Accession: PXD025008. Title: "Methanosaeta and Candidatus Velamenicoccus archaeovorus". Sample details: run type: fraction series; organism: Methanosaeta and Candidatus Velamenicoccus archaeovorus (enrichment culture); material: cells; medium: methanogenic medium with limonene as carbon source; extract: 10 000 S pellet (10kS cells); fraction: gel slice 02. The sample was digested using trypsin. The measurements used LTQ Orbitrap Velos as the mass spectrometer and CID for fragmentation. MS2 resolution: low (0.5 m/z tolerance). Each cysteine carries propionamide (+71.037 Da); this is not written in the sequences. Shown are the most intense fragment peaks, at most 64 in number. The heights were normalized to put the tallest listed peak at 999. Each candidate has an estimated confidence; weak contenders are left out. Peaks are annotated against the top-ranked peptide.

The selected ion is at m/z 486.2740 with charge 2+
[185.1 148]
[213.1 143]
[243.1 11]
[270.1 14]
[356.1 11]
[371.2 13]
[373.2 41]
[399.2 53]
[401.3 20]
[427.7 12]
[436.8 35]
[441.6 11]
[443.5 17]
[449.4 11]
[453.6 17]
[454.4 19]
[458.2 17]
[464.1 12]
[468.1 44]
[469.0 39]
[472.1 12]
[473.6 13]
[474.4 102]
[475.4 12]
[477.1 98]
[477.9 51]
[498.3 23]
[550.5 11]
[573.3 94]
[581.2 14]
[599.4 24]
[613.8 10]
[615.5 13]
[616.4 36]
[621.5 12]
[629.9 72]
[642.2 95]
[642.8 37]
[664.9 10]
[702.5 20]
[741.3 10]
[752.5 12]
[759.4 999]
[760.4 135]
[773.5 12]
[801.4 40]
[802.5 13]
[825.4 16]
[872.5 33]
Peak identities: 373.2 y3 +PEK, 474.4 y4 +T, 573.3 y5 +V, 702.5 y6 +E, 759.4 y7 +G, 872.5 y8 +I, 436.8 y8++, 213.1 b2 +VI, 399.2 b4 +GE, 498.3 b5 +V, 599.4 b6 +T, 185.1 a2, 477.1 prec-H2O++, 475.4 y4 M+1, 760.4 y7 M+1
Leading candidate: VIGEVTPEK
Est. probability: 0.99
Alternatives: -
Elemental formula: C43H74N10O15
Monoisotopic mass: 970.5335 Da
Intensity explained: 72%
Measured neutral mass: 970.533 Da
Stretches of unproven order: P7-K9